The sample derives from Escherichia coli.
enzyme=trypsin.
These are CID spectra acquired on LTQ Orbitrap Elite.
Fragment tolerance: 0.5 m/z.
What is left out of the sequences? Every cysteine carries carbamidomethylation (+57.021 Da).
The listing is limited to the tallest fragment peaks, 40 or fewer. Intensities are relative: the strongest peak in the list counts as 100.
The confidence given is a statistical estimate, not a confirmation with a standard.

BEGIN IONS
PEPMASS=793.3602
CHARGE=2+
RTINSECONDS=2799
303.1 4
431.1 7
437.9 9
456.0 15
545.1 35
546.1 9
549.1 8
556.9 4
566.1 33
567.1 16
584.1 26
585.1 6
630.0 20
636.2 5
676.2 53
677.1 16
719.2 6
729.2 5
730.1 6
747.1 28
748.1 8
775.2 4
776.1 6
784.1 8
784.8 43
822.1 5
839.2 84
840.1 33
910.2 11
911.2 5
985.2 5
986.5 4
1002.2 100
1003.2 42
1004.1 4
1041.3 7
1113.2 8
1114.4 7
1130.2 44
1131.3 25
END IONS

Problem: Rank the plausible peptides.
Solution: (pyro)-QTDKQYYMNQQR - 99%

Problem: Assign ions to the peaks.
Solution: 303.1 y2 | 431.1 y3 | 545.1 y4 | 676.2 y5 | 839.2 y6 | 1002.2 y7 | 1130.2 y8 | 630.0 y9++ | 456.0 b4 | 584.1 b5 | 747.1 b6 | 910.2 b7 | 1041.3 b8 | 985.2 y7-NH3 | 1113.2 y8-NH3 | 437.9 b4-H2O | 729.2 b6-H2O | 730.1 b6-NH3 | 719.2 a6 | 566.1 b5-H2O or y8++ | 784.1 parent-H2O++ | 546.1 y4 isotope | 585.1 b5 isotope | 677.1 y5 isotope | 748.1 b6 isotope | 840.1 y6 isotope | 911.2 b7 isotope | 1003.2 y7 isotope | 1114.4 y8-NH3 isotope | 1131.3 y8 isotope